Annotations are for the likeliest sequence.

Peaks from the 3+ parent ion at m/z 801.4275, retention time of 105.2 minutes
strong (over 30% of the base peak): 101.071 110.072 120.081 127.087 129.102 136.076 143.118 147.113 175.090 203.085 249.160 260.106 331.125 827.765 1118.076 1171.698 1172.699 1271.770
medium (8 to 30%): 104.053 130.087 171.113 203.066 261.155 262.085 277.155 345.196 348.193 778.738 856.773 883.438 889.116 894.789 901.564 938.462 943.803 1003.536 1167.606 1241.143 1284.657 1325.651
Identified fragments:
101.071,imm(Q)
120.081,imm(F)
129.102,y1-H2O
130.087,y1-NH3
136.076,imm(Y)
143.118,a2
147.113,y1
171.113,b2
261.155,y3
1003.536,y17++
Potential peptides:
* GLPEALQRQFEYEDPIVRGGK: outside chance
* GDVESIEAIQRMVAGLDTIGLSK: outside chance
More than one sequence is compatible with the scan.
Observed mass: 2401.261 Da

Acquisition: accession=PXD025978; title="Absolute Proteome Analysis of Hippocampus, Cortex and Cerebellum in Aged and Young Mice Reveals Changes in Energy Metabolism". The analysed material came from Mus musculus. The protease here was trypsin. Run on Q Exactive HF, fragmented with HCD.